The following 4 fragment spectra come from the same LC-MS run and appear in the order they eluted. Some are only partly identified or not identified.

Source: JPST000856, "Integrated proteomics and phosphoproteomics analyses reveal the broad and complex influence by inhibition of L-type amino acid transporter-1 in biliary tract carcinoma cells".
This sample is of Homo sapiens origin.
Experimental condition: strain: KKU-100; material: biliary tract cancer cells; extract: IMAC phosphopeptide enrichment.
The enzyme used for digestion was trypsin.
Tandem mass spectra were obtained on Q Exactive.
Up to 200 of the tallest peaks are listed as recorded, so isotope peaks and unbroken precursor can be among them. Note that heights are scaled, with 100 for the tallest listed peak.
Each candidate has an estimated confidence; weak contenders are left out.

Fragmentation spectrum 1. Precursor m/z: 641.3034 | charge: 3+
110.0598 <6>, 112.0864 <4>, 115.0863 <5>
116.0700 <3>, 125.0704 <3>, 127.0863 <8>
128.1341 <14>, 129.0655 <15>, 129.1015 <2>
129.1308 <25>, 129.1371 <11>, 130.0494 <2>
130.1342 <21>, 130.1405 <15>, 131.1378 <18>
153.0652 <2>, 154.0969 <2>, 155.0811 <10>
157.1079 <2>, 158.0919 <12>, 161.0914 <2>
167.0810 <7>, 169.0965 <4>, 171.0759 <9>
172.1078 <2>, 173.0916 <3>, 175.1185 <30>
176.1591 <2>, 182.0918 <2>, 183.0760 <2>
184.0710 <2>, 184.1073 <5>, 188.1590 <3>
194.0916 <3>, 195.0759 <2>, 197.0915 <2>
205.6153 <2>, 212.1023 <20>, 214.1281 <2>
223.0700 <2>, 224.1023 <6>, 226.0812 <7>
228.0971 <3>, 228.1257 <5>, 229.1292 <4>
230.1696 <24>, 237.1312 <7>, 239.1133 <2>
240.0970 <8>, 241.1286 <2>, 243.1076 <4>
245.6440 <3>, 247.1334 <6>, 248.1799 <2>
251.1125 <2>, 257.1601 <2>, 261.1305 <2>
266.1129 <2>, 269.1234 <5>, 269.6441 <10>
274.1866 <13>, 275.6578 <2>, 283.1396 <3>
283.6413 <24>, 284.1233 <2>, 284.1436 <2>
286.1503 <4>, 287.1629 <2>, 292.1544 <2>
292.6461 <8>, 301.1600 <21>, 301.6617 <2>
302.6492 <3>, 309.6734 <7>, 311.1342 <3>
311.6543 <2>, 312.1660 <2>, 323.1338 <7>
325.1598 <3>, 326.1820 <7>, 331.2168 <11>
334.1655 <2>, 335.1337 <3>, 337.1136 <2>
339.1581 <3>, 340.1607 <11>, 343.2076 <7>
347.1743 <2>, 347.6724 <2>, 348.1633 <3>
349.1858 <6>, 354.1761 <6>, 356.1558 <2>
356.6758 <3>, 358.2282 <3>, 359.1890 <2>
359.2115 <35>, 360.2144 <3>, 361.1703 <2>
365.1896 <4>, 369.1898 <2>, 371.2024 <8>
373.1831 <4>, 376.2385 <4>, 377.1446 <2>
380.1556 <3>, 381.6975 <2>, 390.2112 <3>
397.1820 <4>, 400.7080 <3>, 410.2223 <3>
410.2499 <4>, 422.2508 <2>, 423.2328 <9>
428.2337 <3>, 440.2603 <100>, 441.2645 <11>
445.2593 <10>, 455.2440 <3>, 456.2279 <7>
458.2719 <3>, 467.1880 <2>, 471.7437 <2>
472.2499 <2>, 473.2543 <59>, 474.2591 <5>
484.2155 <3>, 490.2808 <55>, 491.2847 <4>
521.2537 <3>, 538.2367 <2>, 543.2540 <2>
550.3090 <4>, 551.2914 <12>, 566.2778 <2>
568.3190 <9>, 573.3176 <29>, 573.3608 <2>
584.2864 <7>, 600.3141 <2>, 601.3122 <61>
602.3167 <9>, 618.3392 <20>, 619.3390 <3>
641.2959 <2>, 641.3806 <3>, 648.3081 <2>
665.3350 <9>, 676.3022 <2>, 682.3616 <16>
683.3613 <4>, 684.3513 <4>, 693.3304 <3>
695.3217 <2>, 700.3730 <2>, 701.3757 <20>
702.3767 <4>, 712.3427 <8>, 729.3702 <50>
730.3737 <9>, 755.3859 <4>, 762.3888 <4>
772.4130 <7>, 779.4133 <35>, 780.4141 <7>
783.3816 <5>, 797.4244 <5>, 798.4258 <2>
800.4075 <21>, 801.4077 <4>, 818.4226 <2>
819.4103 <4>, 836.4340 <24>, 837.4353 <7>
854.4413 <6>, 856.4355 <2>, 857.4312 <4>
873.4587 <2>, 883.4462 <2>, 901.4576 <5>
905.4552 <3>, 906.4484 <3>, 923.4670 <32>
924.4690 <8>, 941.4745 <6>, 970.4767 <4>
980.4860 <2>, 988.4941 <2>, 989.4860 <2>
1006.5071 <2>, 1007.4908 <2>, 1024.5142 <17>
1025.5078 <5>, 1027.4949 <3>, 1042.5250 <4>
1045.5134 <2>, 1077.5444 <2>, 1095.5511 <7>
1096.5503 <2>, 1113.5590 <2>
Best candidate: [TMT6plex]-ENQQATSGPNQPS[Phospho]VR (firm, 99%)
Identified fragments: 112.09: imm. R-17; 127.09: internal GP-28; 128.13: reporter ion; 129.13: reporter ion; 129.14: reporter ion; 130.13: reporter ion; 130.14: reporter ion; 131.14: reporter ion; 155.08: internal GP; 157.11: y1-18; 158.09: y1-17; 172.11: y3-98^2; 173.09: internal AT; 175.12: y1; 184.11: internal PN-28; 212.10: internal PN; 230.17: whole tag; 243.11: internal NQ; 257.16: y2-17; 269.12: internal GPN; 274.19: y2; 331.22: a1; 340.16: internal PNQ; 343.21: y3-98; 356.16: internal SGPN; 359.21: b1; 360.21: b1 iso1; 390.21: y7-98^2; 397.18: internal GPNQ; 440.26: y4-98; 441.26: y4-98 iso1; 445.26: a2; 455.24: b2-18; 456.23: b2-17; 473.25: b2; 474.26: b2 iso1; 538.24: y4; 568.32: y5-98; 573.32: a3; 584.29: b3-17; 601.31: b3; 602.32: b3 iso1; 682.36: y6-98; 683.36: y6-98 iso1; 701.38: a4; 702.38: a4 iso1; 712.34: b4-17; 729.37: b4; 730.37: b4 iso1; 772.41: a5; 779.41: y7-98; 780.41: y7-98 iso1; 783.38: b5-17; 800.41: b5; 801.41: b5 iso1; 836.43: y8-98; 837.44: y8-98 iso1; 873.46: a6; 883.45: b6-18; 901.46: b6; 923.47: y9-98; 924.47: y9-98 iso1; 970.48: b7-18; 988.49: b7; 1024.51: y10-98; 1027.49: b8-18; 1045.51: b8; 1095.55: y11-98; 1096.55: y11-98 iso1

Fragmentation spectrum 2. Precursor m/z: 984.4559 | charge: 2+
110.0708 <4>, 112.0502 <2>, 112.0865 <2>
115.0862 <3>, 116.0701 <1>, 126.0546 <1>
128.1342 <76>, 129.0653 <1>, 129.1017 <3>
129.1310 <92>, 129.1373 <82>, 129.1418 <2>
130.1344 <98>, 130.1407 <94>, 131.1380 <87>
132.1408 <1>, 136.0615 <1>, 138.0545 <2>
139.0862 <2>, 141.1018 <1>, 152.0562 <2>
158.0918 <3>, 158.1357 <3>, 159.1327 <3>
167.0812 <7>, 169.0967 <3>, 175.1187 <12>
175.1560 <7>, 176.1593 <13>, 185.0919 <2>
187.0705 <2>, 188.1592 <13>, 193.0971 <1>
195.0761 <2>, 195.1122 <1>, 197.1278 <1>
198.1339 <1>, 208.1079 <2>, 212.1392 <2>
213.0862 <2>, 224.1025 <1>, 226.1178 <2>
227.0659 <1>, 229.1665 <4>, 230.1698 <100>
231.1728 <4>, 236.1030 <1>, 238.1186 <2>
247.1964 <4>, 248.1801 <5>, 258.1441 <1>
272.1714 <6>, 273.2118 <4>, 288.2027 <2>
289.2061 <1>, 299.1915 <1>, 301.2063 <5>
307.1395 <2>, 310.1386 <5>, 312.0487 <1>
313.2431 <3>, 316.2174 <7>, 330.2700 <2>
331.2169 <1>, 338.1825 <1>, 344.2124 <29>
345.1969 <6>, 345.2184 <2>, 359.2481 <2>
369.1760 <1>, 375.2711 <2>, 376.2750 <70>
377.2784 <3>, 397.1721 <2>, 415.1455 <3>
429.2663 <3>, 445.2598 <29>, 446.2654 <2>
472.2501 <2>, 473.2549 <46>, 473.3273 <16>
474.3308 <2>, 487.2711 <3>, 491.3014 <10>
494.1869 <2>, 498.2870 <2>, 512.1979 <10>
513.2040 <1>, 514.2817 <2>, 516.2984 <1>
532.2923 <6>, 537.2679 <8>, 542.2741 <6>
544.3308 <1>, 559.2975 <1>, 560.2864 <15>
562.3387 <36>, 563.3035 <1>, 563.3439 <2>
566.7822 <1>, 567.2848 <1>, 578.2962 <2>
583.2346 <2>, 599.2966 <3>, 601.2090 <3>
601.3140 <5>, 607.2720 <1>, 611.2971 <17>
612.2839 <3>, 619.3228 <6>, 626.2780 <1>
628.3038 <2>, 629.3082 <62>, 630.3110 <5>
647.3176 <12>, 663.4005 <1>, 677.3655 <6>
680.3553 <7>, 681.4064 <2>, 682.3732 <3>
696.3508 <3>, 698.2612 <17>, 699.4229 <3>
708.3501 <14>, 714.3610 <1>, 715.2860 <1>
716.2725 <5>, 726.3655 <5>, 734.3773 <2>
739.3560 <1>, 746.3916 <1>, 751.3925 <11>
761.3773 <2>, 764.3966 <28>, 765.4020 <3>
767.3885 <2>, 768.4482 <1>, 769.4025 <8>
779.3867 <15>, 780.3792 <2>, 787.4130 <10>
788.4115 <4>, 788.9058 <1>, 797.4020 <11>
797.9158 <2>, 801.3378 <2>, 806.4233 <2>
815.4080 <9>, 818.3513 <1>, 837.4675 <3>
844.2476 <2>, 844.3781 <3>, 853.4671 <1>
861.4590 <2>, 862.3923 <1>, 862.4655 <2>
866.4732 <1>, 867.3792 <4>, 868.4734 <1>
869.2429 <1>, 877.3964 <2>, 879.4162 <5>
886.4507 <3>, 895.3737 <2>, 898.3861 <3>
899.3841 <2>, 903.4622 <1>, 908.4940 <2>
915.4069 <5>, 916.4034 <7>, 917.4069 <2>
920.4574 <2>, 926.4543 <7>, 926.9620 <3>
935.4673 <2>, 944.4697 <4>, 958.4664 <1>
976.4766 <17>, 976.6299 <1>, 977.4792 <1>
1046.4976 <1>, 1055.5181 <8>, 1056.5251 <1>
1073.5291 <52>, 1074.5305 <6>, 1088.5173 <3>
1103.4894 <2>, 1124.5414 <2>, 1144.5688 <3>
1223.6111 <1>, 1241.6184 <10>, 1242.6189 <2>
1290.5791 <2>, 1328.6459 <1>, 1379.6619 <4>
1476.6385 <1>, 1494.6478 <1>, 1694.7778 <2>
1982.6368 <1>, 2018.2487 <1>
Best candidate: [TMT6plex]-NESS[Phospho]PAPPDSDADK[TMT6plex] (firm, 99%)
Identified fragments: 128.13: reporter ion; 129.13: reporter ion; 129.14: reporter ion; 129.14: reporter ion; 130.13: reporter ion; 130.14: reporter ion; 131.14: reporter ion; 132.14: reporter ion iso1; 141.10: internal PA-28; 169.10: internal PA; 185.09: internal PD-28; 187.07: internal DA; 195.11: internal PP; 213.09: internal PD; 230.17: whole tag; 231.17: whole tag iso1; 310.14: internal PPD; 316.22: a1; 344.21: b1; 345.22: b1 iso1; 359.25: y1-17; 376.28: y1; 377.28: y1 iso1; 397.17: internal PPDS; 415.15: internal PDSD; 445.26: a2; 446.27: a2 iso1; 473.25: b2; 491.30: y2; 512.20: internal PPDSD; 513.20: internal PPDSD iso1; 532.29: a3; 537.27: y8^2; 542.27: b3-18; 544.33: y3-18; 560.29: b3; 562.34: y3; 563.34: y3 iso1; 583.23: internal PPDSDA; 601.21: internal PDSDAD; 629.31: b4-98; 630.31: b4-98 iso1; 677.37: y4; 726.37: b5-98; 746.39: y5-18; 764.40: y5; 765.40: y5 iso1; 797.40: b6-98; 862.39: y6-17; 867.38: a6; 879.42: y6; 895.37: b6; 935.47: prec-98^2; 958.47: y7-18; 976.48: y7; 977.48: y7 iso1; 1055.52: y8-18; 1056.53: y8-18 iso1; 1073.53: y8; 1074.53: y8 iso1; 1144.57: y9; 1223.61: y10-18; 1241.62: y10; 1242.62: y10 iso1; 1494.65: b13-98

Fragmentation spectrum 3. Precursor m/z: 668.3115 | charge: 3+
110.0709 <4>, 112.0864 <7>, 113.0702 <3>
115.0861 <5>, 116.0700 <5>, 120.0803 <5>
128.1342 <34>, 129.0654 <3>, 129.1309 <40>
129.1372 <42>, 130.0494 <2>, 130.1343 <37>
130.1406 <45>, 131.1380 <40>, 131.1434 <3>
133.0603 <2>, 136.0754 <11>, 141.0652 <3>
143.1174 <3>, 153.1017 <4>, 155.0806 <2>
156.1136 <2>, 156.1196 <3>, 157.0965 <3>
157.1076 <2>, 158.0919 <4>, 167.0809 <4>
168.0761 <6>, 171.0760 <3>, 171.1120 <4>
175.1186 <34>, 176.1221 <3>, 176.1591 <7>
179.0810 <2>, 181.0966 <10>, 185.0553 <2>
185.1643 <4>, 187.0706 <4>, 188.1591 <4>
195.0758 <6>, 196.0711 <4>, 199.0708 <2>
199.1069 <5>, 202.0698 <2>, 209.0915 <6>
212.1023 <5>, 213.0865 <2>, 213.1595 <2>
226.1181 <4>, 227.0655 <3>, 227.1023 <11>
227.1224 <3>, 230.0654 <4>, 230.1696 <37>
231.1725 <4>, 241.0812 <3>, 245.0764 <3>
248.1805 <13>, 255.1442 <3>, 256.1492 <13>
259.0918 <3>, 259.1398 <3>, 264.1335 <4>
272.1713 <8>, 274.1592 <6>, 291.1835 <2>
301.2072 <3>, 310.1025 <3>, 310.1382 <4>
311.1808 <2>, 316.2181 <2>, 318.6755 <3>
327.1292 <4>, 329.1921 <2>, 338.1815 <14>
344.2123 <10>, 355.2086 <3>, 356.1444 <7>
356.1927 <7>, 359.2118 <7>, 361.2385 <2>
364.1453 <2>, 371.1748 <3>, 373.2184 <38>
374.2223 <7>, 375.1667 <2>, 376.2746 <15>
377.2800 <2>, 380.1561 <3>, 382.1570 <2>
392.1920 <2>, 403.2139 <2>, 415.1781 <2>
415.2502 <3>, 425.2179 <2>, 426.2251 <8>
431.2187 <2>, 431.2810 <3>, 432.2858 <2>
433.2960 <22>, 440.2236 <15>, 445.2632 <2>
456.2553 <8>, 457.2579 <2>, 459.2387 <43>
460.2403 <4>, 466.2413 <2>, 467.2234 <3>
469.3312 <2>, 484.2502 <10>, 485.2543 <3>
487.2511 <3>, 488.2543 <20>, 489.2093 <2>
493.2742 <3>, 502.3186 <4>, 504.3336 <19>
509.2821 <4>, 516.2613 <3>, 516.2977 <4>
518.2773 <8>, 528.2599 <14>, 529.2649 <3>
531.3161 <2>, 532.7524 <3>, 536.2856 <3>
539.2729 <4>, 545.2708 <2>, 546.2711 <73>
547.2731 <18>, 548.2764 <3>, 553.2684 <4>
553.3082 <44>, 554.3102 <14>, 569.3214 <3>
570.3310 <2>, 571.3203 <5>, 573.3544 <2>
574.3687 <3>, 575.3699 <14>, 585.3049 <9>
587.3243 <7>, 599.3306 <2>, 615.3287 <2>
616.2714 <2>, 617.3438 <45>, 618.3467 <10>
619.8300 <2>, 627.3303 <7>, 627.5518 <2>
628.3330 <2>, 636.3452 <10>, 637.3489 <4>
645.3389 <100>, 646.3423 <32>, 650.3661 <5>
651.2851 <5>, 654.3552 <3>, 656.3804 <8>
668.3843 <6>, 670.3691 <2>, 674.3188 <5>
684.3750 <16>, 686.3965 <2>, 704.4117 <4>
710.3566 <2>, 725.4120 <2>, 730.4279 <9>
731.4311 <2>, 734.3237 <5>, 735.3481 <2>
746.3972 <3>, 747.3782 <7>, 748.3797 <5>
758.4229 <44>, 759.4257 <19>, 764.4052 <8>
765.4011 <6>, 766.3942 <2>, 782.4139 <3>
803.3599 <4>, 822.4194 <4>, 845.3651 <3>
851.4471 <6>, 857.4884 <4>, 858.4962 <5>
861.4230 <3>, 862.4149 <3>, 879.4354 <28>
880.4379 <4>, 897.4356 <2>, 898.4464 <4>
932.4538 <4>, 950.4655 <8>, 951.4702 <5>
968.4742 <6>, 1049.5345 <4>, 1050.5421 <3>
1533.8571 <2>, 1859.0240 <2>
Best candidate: [TMT6plex]-NDSVIVADQT[Phospho]PT[Phospho]PTR (good, 90%)
Identified fragments: 112.09: imm. R-17; 128.13: reporter ion; 129.13: reporter ion; 129.14: reporter ion; 130.13: reporter ion; 130.14: reporter ion; 131.14: reporter ion; 131.14: reporter ion; 143.12: internal VA-28; 157.11: y1-18; 158.09: y1-17; 171.11: internal VA; 175.12: y1; 176.12: y1 iso1; 181.10: internal PT-18; 185.16: internal VI-28; 187.07: internal AD; 199.11: internal PT; 213.16: internal VI; 230.17: whole tag; 231.17: whole tag iso1; 259.14: y2-17; 316.22: a1; 344.21: b1; 355.21: y3-18; 356.19: y3-17; 373.22: y3; 374.22: y3 iso1; 456.26: y4-98; 457.26: y4-98 iso1; 459.24: b2; 460.24: b2 iso1; 489.21: y8-98^2; 518.28: a3; 528.26: b3-18; 529.26: b3-18 iso1; 546.27: b3; 547.27: b3 iso1; 548.28: b3 iso2; 553.31: y5-98; 554.31: y5-98 iso1; 617.34: a4; 618.35: a4 iso1; 627.33: b4-18; 628.33: b4-18 iso1; 645.34: b4; 646.34: b4 iso1; 651.29: y5; 730.43: a5; 731.43: a5 iso1; 734.32: y6-98; 758.42: b5; 759.43: b5 iso1; 857.49: b6

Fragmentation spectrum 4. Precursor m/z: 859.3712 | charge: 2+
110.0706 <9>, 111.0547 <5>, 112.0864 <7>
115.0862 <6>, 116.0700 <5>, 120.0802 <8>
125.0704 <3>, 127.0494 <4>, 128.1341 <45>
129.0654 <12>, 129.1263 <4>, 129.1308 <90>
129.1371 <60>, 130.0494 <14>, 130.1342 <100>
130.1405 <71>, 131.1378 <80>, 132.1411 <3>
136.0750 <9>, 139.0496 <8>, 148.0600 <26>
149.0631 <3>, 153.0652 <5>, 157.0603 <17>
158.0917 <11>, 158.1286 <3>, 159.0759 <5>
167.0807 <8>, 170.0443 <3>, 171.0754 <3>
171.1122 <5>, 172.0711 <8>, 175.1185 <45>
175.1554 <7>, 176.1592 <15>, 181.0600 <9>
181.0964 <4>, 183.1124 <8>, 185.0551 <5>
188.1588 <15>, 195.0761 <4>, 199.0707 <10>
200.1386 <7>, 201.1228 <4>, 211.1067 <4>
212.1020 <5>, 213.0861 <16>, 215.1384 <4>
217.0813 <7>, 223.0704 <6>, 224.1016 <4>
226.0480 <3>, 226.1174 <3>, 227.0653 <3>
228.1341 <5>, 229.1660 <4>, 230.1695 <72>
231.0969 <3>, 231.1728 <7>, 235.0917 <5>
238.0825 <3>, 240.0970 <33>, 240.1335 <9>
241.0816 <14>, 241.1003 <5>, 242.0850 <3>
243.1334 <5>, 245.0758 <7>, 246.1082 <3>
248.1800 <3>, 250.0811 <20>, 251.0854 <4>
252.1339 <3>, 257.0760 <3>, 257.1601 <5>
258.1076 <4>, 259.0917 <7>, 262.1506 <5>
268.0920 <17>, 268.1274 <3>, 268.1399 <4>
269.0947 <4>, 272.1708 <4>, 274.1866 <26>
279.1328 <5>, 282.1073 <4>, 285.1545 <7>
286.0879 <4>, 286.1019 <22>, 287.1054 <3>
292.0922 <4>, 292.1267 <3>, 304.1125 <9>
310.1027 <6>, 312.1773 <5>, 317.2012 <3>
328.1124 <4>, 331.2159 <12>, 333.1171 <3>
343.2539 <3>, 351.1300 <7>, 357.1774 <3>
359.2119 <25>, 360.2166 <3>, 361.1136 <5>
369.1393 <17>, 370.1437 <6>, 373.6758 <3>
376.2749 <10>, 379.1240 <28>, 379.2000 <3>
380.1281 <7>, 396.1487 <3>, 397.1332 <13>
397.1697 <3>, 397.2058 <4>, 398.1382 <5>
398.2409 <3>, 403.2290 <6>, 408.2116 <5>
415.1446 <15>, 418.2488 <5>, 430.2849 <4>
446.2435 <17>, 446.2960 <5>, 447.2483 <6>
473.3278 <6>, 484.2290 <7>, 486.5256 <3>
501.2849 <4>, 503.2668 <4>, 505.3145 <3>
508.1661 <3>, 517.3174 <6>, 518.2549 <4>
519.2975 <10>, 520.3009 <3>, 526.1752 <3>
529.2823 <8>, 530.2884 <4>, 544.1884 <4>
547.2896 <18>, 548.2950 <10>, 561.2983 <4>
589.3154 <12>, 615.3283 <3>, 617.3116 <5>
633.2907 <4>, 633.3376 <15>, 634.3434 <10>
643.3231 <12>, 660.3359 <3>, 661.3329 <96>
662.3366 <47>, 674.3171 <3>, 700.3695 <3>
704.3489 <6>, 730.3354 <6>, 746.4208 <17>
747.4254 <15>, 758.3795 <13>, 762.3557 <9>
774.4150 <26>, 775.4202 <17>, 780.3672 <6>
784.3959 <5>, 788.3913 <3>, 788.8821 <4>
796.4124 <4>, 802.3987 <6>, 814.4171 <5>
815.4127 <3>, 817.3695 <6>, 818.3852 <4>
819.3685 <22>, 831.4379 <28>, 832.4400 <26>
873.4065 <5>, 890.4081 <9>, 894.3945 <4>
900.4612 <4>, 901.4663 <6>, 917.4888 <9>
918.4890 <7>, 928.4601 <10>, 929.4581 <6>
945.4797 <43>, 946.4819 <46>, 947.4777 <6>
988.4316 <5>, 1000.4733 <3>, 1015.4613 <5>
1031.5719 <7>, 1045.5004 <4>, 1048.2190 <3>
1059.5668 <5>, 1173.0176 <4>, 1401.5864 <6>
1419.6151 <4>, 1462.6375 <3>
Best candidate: [TMT6plex]-ESTNLGNLEES[Phospho]SE (tentative, 50%); or [TMT6plex]-ESTNLGNLEESS[Phospho]E (tentative, 45%)
Identified fragments, taking the likeliest candidate: 128.13: reporter ion; 129.13: reporter ion; 129.13: reporter ion; 129.14: reporter ion; 130.05: y1-18; 130.13: reporter ion; 130.14: reporter ion; 131.14: reporter ion; 132.14: reporter ion iso1; 148.06: y1; 149.06: y1 iso1; 217.08: y2-18; 230.17: whole tag; 231.17: whole tag iso1; 235.09: y2; 285.15: internal NLG; 304.11: y3-98; 331.22: a1; 357.18: internal NLE; 359.21: b1; 360.22: b1 iso1; 398.24: internal LGNL; 418.25: a2; 446.24: b2; 447.25: b2 iso1; 519.30: a3; 520.30: a3 iso1; 529.28: b3-18; 530.29: b3-18 iso1; 547.29: b3; 548.30: b3 iso1; 633.34: a4; 634.34: a4 iso1; 643.32: b4-18; 661.33: b4; 662.34: b4 iso1; 746.42: a5; 747.43: a5 iso1; 774.42: b5; 775.42: b5 iso1; 814.42: b6-17; 831.44: b6; 832.44: b6 iso1; 917.49: a7; 918.49: a7 iso1; 928.46: b7-17; 929.46: b7-17 iso1; 945.48: b7; 946.48: b7 iso1; 947.48: b7 iso2